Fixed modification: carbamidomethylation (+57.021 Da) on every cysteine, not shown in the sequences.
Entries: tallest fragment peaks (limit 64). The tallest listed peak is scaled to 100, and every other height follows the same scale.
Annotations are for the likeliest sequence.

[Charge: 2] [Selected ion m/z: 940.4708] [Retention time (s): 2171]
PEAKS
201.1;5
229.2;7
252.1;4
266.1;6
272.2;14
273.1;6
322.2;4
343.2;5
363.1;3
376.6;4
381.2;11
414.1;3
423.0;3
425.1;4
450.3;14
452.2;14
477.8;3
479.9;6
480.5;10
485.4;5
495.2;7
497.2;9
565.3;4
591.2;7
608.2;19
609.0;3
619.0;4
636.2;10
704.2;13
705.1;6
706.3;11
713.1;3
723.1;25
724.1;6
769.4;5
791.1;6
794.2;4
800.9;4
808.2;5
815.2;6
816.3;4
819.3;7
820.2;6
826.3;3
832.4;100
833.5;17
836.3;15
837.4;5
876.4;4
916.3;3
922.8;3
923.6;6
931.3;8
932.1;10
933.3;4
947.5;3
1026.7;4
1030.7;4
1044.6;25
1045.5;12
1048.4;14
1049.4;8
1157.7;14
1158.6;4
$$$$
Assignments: [(201.1, "a2"), (229.2, "b2"), (343.2, "b3"), (450.3, "y3"), (452.2, "a4"), (565.3, "y4"), (591.2, "b5-NH3"), (608.2, "b5"), (609.0, "b5 M+1"), (636.2, "y5"), (706.3, "b6-NH3"), (723.1, "b6"), (724.1, "b6 M+1"), (769.4, "y13(2+)"), (808.2, "a7"), (819.3, "b7-NH3"), (832.4, "y7"), (833.5, "y7 M+1"), (836.3, "b7"), (837.4, "b7 M+1"), (916.3, "b8-NH3"), (947.5, "y8"), (1044.6, "y9"), (1045.5, "y9 M+1"), (1048.4, "b9"), (1049.4, "b9 M+1"), (1157.7, "y10"), (1158.6, "y10 M+1")]
First choice: DLNHQDLPDPVADRFK
ID confidence: high, 99%
Modifications: none
Theoretical neutral mass: 1878.9224 Da
Explained intensity: 65%
Observed mass: 1878.927 Da
Order not fixed by the main ion series: D1-L2, H4-Q5, P10-V11, R14-K16

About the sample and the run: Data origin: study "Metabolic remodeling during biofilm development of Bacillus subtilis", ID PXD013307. Species: Bacillus subtilis subsp. subtilis NCIB 3610 = ATCC 6051 = DSM 10. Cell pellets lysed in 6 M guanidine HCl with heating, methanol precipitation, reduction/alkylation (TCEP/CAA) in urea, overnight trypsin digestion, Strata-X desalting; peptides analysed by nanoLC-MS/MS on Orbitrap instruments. Recorded for this sample: strain: NCIB 3610; material: pellicle biofilm cells; time: 32 h. The proteins had been digested by trypsin. Fragmentation | HCD. Fragments were measured at unit resolution, so match them within 0.5 m/z.